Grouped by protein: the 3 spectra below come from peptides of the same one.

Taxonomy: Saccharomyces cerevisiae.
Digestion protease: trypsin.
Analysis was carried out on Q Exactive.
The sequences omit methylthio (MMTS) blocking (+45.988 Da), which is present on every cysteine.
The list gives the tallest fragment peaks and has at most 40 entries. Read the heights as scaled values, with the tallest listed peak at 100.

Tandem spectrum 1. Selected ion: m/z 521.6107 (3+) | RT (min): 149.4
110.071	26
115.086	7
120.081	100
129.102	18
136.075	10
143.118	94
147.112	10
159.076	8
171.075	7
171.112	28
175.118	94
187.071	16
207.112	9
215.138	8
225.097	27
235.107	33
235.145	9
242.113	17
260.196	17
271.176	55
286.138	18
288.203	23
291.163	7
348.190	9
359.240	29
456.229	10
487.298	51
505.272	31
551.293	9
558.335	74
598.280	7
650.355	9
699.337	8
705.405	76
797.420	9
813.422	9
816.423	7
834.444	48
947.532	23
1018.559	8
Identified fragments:
| m/z | ion |
|---|---|
| 175.118 | y1 +R |
| 288.203 | y2 +I |
| 359.240 | y3 +A |
| 487.298 | y4 +Q |
| 558.335 | y5 +A |
| 705.405 | y6 +F |
| 834.444 | y7 +E |
| 947.532 | y8 +L |
| 1018.559 | y9 +A |
| 171.112 | b2 +GL |
| 286.138 | b3 +D |
| 271.176 | y2-NH3 |
| 598.280 | b7-H2O |
| 143.118 | a2 |
| 159.076 | int AS |
| 187.071 | int DA |
| 120.081 | imm F |
Proposed sequence: GLDASTALEFAQAIR
Probability: 99%

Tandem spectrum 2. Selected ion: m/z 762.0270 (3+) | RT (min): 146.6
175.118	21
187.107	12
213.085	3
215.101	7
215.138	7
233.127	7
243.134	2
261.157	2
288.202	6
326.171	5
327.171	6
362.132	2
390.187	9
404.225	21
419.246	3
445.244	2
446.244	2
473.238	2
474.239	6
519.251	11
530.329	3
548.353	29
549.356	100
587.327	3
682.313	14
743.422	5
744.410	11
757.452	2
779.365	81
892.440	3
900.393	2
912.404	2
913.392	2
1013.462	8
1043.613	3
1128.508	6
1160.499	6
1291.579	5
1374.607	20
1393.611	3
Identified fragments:
| m/z | ion |
|---|---|
| 175.118 | y1 +R |
| 404.225 | y4 +GAT |
| 519.251 | y5 +D |
| 682.313 | y6 +Y |
| 779.365 | y7 +P |
| 390.187 | y7 2+ |
| 892.440 | y8 +I |
| 215.101 | b2 +DV |
| 900.393 | b7 |
| 1128.508 | b9 +LD |
| 1291.579 | b10 +Y |
| 1374.607 | b11-H2O |
| 187.107 | a2 |
| 215.138 | int TI |
Proposed sequence: DVFTWNHLDYTIPYDGATR
Probability: 99%

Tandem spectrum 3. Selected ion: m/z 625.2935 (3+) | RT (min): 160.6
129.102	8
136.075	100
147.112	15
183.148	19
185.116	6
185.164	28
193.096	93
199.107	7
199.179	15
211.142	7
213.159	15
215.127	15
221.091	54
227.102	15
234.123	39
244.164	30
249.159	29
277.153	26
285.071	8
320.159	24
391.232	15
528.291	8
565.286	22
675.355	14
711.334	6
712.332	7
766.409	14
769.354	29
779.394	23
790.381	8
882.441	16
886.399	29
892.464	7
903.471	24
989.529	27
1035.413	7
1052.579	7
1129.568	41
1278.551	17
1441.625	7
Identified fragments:
| m/z | ion |
|---|---|
| 147.112 | y1 +K |
| 244.164 | y2 +P |
| 391.232 | y3 +F |
| 528.291 | y4 +H |
| 675.355 | y5 +F |
| 790.381 | y6 +D |
| 903.471 | y7 +L |
| 1129.568 | y9 +PE |
| 565.286 | y9 2+ |
| 1278.551 | y10 +C |
| 1441.625 | y11 +Y |
| 221.091 | b2 +GY |
| 320.159 | b3 +V |
| 129.102 | y1-H2O |
| 193.096 | a2 |
| 185.164 | int VI-CO |
| 199.107 | int PE-CO |
| 213.159 | int VI |
| 227.102 | int PE |
| 249.159 | int IY-CO |
| 277.153 | int IY |
| 136.075 | imm Y |
Proposed sequence: GYVIYCPELDFHFPK
Probability: 99%

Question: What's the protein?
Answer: ATP-dependent permease PDR12 (PDR12, Q02785).